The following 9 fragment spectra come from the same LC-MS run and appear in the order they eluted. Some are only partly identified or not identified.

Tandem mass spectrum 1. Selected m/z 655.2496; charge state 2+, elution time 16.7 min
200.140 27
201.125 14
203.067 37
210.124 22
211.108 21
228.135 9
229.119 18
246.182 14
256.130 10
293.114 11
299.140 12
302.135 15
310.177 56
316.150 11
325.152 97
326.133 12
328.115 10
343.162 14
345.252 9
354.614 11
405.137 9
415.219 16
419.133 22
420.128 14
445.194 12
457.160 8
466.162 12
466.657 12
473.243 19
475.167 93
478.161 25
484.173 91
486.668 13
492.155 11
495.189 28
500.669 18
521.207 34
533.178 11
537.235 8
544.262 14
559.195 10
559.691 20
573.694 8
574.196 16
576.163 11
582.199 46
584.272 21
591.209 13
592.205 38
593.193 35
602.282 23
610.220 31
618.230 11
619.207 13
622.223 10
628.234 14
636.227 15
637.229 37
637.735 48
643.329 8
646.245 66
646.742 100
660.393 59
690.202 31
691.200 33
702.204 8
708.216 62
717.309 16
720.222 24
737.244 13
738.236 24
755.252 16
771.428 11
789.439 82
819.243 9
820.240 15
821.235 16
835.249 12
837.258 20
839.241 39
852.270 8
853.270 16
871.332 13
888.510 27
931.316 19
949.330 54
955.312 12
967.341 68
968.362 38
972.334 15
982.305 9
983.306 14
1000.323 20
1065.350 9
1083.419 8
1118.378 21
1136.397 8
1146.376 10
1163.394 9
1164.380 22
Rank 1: QVDPDDEYYK plus a calcium ion in place of two protons (+37.947 Da), site not determined (prob. 0.90)
Fragment annotation: [(200.140, "a2"), (210.124, "b2-H2O"), (211.108, "b2-NH3"), (228.135, "b2"), (293.114, "int(EY)"), (310.177, "y2"), (325.152, "b3-H2O"), (326.133, "b3-NH3"), (343.162, "b3"), (473.243, "y3"), (475.167, "y7-H2O(2+)"), (484.173, "y7(2+)"), (533.178, "y8-NH3(2+)"), (576.163, "b5-NH3"), (584.272, "y4-H2O"), (593.193, "b5"), (602.282, "y4"), (646.245, "prec-H2O(2+)"), (646.742, "prec-NH3(2+)"), (690.202, "b6-H2O"), (691.200, "b6-NH3"), (708.216, "b6"), (717.309, "y5"), (819.243, "b7-H2O"), (820.240, "b7-NH3"), (821.235, "int(PD[Cation:Ca]DEYY)"), (837.258, "b7"), (852.270, "y6-H2O"), (853.270, "y6-NH3"), (949.330, "y7-H2O"), (967.341, "y7"), (972.334, "a8"), (982.305, "b8-H2O"), (983.306, "b8-NH3"), (1000.323, "b8"), (1065.350, "y8-NH3"), (1146.376, "b9-NH3"), (1163.394, "b9")]

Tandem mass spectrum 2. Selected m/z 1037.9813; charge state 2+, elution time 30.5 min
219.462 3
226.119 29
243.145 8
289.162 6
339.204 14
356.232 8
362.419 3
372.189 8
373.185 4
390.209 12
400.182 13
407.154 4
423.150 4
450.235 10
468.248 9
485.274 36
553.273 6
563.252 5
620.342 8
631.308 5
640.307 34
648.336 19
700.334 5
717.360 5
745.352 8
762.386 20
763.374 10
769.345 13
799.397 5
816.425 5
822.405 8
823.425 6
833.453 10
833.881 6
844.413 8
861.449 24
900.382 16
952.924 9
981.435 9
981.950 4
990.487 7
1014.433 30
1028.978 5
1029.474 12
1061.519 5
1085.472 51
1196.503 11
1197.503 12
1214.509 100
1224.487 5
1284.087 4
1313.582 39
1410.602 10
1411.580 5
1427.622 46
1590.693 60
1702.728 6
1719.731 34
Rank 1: [Carbamidomethyl]-IGKEYNVEANMESYTNR (prob. 0.60) / IGK[Carbamidomethyl]EYNVEANMESYTNR (prob. 0.15)
Fragment annotation, assuming the first: [(289.162, "y2"), (339.204, "b3-NH3"), (356.232, "b3"), (373.185, "y3-NH3"), (390.209, "y3"), (407.154, "int(EYN)"), (468.248, "b4-NH3"), (485.274, "b4"), (553.273, "y4"), (620.342, "a5"), (631.308, "b5-NH3"), (640.307, "y5"), (648.336, "b5"), (745.352, "b6-NH3"), (762.386, "b6"), (769.345, "y6"), (833.453, "a7"), (844.413, "b7-NH3"), (861.449, "b7"), (900.382, "y7"), (952.924, "y16(2+)"), (990.487, "b8"), (1014.433, "y8"), (1028.978, "prec-H2O(2+)"), (1029.474, "prec-NH3(2+)"), (1061.519, "b9"), (1085.472, "y9"), (1196.503, "y10-H2O"), (1197.503, "y10-NH3"), (1214.509, "y10"), (1313.582, "y11"), (1410.602, "y12-NH3"), (1427.622, "y12"), (1590.693, "y13"), (1702.728, "y14-NH3"), (1719.731, "y14")]

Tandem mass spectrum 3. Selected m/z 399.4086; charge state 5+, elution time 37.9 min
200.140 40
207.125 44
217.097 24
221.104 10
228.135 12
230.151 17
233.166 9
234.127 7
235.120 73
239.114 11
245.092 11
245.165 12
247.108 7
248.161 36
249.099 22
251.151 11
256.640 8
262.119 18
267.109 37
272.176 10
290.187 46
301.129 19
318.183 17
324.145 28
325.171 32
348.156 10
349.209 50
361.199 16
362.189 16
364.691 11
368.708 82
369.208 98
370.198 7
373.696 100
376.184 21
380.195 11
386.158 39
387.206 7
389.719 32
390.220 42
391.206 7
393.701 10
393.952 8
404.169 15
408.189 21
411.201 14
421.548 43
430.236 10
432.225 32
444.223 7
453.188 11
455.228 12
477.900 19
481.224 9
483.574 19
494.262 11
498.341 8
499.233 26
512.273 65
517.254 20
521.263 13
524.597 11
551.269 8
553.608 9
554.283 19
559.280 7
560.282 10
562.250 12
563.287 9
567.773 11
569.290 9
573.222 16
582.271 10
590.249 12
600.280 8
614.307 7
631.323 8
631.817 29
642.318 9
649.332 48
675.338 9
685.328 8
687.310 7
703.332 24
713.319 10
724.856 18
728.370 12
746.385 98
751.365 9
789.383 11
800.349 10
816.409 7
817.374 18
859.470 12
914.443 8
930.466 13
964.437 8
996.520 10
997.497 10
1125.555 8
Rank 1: [Carbamidomethyl]-LFNLWHEHLPHYTTK (prob. 0.70)
Fragment annotation: [(230.151, "y2-H2O"), (248.161, "y2"), (256.640, "y4(2+)"), (290.187, "a2"), (318.183, "b2"), (325.171, "y5(2+)"), (349.209, "y3"), (364.691, "y6-H2O(2+)"), (373.696, "y6(2+)"), (380.195, "int(EHL)"), (386.158, "int(HEH-H2O)"), (404.169, "int(HEH)"), (421.548, "y10(3+)"), (430.236, "y7(2+)"), (432.225, "b3"), (453.188, "int(WHE)"), (483.574, "y11(3+)"), (494.262, "y4-H2O"), (499.233, "int(PHYT)"), (512.273, "y4"), (517.254, "int(HEHL)"), (521.263, "y12(3+)"), (551.269, "int(NLWH)"), (554.283, "y9-H2O(2+)"), (559.280, "y13(3+)"), (563.287, "y9(2+)"), (567.773, "b8(2+)"), (590.249, "int(WHEH)"), (600.280, "int(PHYTT)"), (631.323, "y5-H2O"), (631.817, "y10(2+)"), (649.332, "y5"), (724.856, "y11(2+)"), (728.370, "y6-H2O"), (746.385, "y6"), (859.470, "y7"), (996.520, "y8"), (997.497, "b7"), (1125.555, "y9")]

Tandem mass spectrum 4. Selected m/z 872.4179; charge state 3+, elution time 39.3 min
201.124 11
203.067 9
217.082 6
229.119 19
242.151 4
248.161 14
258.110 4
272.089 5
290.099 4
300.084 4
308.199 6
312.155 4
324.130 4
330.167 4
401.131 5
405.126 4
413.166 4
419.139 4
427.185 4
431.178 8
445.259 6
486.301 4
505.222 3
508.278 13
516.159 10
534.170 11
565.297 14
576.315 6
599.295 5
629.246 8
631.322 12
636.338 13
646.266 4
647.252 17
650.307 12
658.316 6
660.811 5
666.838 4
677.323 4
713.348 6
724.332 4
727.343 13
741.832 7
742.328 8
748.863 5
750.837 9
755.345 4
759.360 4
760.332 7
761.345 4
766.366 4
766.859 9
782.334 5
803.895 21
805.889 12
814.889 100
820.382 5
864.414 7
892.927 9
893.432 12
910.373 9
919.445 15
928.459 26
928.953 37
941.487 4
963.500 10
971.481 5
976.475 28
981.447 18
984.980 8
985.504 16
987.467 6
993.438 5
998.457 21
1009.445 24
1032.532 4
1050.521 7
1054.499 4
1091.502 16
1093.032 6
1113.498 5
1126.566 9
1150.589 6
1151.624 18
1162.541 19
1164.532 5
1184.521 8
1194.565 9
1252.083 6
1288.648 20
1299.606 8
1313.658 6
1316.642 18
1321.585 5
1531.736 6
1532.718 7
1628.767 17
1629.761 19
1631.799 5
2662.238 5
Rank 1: unknown

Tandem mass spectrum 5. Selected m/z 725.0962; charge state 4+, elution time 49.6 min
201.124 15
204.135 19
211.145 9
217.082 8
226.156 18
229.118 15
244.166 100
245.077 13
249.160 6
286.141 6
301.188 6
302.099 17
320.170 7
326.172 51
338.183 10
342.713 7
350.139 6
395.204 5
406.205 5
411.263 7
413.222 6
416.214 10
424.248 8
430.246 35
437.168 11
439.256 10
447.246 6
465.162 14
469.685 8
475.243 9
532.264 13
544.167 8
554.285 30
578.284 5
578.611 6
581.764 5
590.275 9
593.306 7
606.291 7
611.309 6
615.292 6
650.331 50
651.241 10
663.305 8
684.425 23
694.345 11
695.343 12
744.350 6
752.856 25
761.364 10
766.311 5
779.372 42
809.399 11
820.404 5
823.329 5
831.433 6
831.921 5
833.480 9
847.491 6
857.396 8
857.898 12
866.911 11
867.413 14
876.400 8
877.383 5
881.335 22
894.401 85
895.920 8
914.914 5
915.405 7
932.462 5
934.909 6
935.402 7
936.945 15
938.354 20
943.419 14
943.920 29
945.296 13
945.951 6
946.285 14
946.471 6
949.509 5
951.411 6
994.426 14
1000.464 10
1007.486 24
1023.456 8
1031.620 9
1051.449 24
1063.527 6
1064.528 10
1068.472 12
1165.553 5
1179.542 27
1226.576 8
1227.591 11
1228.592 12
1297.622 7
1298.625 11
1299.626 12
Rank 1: LSHH[Carbamidomethyl]MC[Carbamidomethyl]DLKPLDLDGTLDEGYWPK (prob. 0.30) / LSH[Carbamidomethyl]HMC[Carbamidomethyl]DLKPLDLDGTLDEGYWPK (prob. 0.15) / [Carbamidomethyl]-LSHHMC[Carbamidomethyl]DLKPLDLDGTLDEGYWPK (prob. 0.15) / LSHHM[Carbamidomethyl]C[Carbamidomethyl]DLKPLDLDGTLDEGYWPK (prob. 0.05)
Fragment annotation, assuming the first: [(201.124, "b2"), (211.145, "int(PL)"), (217.082, "int(DE-CO)"), (226.156, "y2-H2O"), (229.118, "int(DL)"), (244.166, "y2"), (245.077, "int(DE)"), (286.141, "int(LDG)"), (302.099, "int(DEG)"), (320.170, "b3-H2O"), (326.172, "int(PLD)"), (338.183, "b3"), (413.222, "y3-NH3"), (430.246, "y3"), (439.256, "int(PLDL)"), (465.162, "int(DEGY)"), (469.685, "b7(2+)"), (532.264, "b4"), (554.285, "int(PLDLD)"), (581.764, "b9-NH3(2+)"), (590.275, "b9(2+)"), (593.306, "y4"), (611.309, "int(PLDLDG)"), (650.331, "y5"), (663.305, "b5"), (695.343, "b11(2+)"), (744.350, "b12-NH3(2+)"), (752.856, "b12(2+)"), (761.364, "y6-H2O"), (779.372, "y6"), (809.399, "b13(2+)"), (823.329, "b6"), (866.911, "b14(2+)"), (867.413, "b14(2+) iso1"), (877.383, "y7-NH3"), (894.401, "y7"), (936.945, "b16-H2O(2+)"), (945.951, "b16(2+)"), (1007.486, "y8"), (1023.456, "a8"), (1051.449, "b8"), (1165.553, "y10"), (1179.542, "b9")]

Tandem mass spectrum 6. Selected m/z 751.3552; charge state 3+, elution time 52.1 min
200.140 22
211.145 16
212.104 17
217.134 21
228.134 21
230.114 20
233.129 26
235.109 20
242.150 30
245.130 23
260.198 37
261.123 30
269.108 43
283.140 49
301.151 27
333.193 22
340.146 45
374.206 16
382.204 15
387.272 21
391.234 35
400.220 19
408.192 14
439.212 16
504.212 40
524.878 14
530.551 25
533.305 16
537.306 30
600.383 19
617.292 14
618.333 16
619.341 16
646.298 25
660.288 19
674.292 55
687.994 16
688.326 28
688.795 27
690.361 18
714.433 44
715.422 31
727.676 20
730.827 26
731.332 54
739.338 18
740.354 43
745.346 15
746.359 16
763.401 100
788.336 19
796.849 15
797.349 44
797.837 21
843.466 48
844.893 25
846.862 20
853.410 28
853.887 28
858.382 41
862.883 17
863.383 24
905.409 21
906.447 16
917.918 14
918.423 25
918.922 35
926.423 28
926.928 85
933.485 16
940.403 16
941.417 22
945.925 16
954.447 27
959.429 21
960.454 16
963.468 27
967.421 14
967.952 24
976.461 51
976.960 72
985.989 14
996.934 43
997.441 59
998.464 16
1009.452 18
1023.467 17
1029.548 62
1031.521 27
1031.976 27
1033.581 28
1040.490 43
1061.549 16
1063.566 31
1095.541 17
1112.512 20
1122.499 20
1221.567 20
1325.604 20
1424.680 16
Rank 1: ATQVFLDNTYQGIPEYNIK plus a calcium ion in place of two protons (+37.947 Da), site not determined (prob. 0.40)
Fragment annotation: [(260.198, "y2"), (283.140, "b3-H2O"), (301.151, "b3"), (382.204, "y6(2+)"), (400.220, "b4"), (504.212, "int(PEYN)"), (537.306, "y4"), (617.292, "int(PEYNI)"), (727.676, "y18(3+)"), (763.401, "y6"), (788.336, "y13-NH3(2+)"), (796.849, "y13(2+)"), (917.918, "y15-H2O(2+)"), (918.423, "y15-H2O(2+) iso1"), (918.922, "y15-H2O(2+) iso2"), (926.928, "y15(2+)"), (967.952, "y16-NH3(2+)"), (976.461, "y16(2+)"), (976.960, "y16(2+) iso1"), (1031.976, "y17-NH3(2+)"), (1040.490, "y17(2+)")]

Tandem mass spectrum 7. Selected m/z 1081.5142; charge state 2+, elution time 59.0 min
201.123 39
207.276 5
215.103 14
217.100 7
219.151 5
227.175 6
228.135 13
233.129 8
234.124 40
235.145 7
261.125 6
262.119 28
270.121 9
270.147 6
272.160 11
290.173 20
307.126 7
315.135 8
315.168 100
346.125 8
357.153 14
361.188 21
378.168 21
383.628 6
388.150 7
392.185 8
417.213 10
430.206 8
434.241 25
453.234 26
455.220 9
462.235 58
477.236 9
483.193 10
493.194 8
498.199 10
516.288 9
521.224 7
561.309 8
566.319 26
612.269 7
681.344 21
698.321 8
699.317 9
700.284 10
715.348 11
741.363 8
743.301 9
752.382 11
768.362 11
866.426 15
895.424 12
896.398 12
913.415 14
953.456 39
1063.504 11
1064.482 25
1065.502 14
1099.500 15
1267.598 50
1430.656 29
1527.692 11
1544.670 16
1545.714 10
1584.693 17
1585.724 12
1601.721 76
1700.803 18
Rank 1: SINFVGNYWQSNADLYE[Methyl]K (prob. 0.90)
Precursor mass error: +1.0 ppm
Explained intensity: 66%
Fragment annotation: [(201.123, "b2"), (228.135, "int(IN)"), (234.124, "int(NF-CO)"), (262.119, "int(NF)"), (272.160, "y2-H2O"), (290.173, "y2"), (315.168, "b3"), (361.188, "int(NFV)"), (434.241, "a4"), (453.234, "y3"), (462.235, "b4"), (561.309, "b5"), (566.319, "y4"), (681.344, "y5"), (715.348, "b7-NH3"), (752.382, "y6"), (866.426, "y7"), (895.424, "b8"), (953.456, "y8"), (1063.504, "b9-H2O"), (1064.482, "b9-NH3"), (1267.598, "y10"), (1430.656, "y11"), (1527.692, "y12-NH3"), (1584.693, "y13-NH3"), (1601.721, "y13"), (1700.803, "y14")]

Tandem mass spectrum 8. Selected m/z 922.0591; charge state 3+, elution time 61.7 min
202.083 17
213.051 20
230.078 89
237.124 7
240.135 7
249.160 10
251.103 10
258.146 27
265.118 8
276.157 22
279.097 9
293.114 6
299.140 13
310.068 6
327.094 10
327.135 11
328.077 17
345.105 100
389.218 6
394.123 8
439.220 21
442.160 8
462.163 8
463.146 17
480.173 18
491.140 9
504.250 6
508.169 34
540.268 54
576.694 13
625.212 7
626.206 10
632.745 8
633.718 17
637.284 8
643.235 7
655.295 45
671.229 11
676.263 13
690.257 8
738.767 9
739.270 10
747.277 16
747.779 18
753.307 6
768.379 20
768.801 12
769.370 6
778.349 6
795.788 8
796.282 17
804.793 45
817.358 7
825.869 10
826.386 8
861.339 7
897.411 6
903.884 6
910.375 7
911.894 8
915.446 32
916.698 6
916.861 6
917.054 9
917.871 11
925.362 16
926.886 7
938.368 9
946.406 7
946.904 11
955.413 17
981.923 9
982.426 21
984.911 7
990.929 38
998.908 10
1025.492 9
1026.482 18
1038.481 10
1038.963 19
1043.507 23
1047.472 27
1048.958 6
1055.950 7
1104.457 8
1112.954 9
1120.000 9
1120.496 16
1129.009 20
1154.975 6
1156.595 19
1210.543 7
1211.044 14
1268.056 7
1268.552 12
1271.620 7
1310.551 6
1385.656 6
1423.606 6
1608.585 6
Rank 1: NDDYYLASGDNINDIQFIDTYEK with a calcium ion in place of two protons (+37.947 Da); the site is not settled (prob. 0.90)
Fragment annotation: [(202.083, "a2"), (213.051, "b2-NH3"), (230.078, "b2"), (237.124, "int(TY-CO)"), (251.103, "int(DY-CO)"), (258.146, "y2-H2O"), (265.118, "int(TY)"), (276.157, "y2"), (279.097, "int(DY)"), (293.114, "int(YE)"), (299.140, "int(YY-CO)"), (327.094, "b3-H2O"), (327.135, "int(YY)"), (328.077, "b3-NH3"), (345.105, "b3"), (389.218, "int(IQF)"), (394.123, "int(DDY)"), (439.220, "y3"), (442.160, "int(DYY)"), (480.173, "a4"), (491.140, "b4-NH3"), (504.250, "int(DIQF)"), (508.169, "b4"), (540.268, "y4"), (637.284, "y5-H2O"), (643.235, "a5"), (655.295, "y5"), (671.229, "b5"), (768.379, "y6"), (911.894, "y15(2+)"), (915.446, "y7"), (925.362, "b8-NH3"), (946.406, "y16-H2O(2+)"), (946.904, "y16-NH3(2+)"), (955.413, "y16(2+)"), (981.923, "y17-H2O(2+)"), (982.426, "y17-NH3(2+)"), (990.929, "y17(2+)"), (1025.492, "y8-H2O"), (1026.482, "y8-NH3"), (1038.963, "y18-NH3(2+)"), (1043.507, "y8"), (1047.472, "y18(2+)"), (1120.000, "y19-H2O(2+)"), (1120.496, "y19-NH3(2+)"), (1129.009, "y19(2+)"), (1156.595, "y9"), (1210.543, "y20(2+)"), (1211.044, "y20(2+) iso1"), (1268.056, "y21(2+)"), (1268.552, "y21(2+) iso1"), (1271.620, "y10"), (1385.656, "y11"), (1608.585, "b14")]

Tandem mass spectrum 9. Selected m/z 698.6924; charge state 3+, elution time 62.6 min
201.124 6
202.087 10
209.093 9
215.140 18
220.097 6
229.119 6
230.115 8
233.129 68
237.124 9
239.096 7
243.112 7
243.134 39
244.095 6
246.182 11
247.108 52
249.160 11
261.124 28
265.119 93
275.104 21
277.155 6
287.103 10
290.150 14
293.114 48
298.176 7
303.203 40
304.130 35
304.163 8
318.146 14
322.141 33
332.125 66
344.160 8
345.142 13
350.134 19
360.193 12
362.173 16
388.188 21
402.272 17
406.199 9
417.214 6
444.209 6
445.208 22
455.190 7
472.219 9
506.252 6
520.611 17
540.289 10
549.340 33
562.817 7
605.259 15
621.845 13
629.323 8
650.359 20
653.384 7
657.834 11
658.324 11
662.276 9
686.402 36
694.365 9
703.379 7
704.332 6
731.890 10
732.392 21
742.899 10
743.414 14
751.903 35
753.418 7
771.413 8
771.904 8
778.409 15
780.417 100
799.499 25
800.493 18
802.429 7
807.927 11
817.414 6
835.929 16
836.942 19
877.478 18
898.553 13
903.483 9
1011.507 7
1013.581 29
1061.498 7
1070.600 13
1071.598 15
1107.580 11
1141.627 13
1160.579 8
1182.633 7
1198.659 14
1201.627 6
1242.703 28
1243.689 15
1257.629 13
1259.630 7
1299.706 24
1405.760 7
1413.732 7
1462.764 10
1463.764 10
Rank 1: EYLEPYTQD[Carbamidomethyl]VLHFVGVK (prob. 0.65)
Fragment annotation: [(246.182, "y2"), (265.119, "a2"), (275.104, "b2-H2O"), (293.114, "b2"), (303.203, "y3"), (344.160, "int(PYT-H2O)"), (362.173, "int(PYT)"), (388.188, "b3-H2O"), (402.272, "y4"), (406.199, "b3"), (549.340, "y5"), (650.359, "y11(2+)"), (662.276, "int(PYTQD[Carbamidomethyl])"), (686.402, "y6"), (731.890, "y12(2+)"), (771.413, "y13-H2O(2+)"), (771.904, "y13-NH3(2+)"), (780.417, "y13(2+)"), (835.929, "y14-H2O(2+)"), (898.553, "y8"), (1070.600, "y9"), (1071.598, "y9 iso1"), (1198.659, "y10"), (1299.706, "y11"), (1462.764, "y12"), (1463.764, "y12 iso1")]

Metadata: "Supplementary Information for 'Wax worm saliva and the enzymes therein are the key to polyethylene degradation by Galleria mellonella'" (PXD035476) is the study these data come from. Biological source: Galleria mellonella. The study asks whether wax worm (Galleria mellonella larva) saliva and its enzymes oxidize and depolymerize polyethylene. Saliva proteins were profiled by shotgun proteomics, and fractions from size exclusion and ion exchange chromatography were analysed to narrow down candidate oxidases. Conditions of this sample: material: saliva; time: larva; medium: beeswax. Enzyme used for proteolysis: trypsin. MS/MS acquired on Q Exactive HF.